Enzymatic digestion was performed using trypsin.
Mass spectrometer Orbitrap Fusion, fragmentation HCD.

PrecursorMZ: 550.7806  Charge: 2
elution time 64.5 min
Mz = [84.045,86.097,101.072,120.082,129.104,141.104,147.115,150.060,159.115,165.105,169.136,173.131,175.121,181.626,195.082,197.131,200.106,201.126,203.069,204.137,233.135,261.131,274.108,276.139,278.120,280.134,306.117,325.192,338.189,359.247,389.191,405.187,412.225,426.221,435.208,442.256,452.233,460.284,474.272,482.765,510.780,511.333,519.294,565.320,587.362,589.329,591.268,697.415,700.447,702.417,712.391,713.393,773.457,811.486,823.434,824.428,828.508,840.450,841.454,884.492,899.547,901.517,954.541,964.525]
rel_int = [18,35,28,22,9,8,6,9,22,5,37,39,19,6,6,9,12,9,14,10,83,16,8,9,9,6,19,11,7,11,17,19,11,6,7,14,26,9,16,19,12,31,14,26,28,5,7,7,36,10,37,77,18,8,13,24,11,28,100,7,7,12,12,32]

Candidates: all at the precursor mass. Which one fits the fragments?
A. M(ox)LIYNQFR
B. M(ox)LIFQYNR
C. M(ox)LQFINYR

Option C.

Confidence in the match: 0.99
Matched peaks:
ion	m/z
immonium Q-NH3	84.045
immonium L/I	86.097
immonium Q	101.072
immonium F	120.082
y(1)	175.121
b(2)-CH4SO	197.131
a(2)	233.135
b(2)	261.131
b(3)-CH4SO	325.192
y(2)	338.189
b(3)	389.191
y(3)-NH3	435.208
y(3)	452.233
y(4)	565.320
y(5)	712.391
y(6)	840.450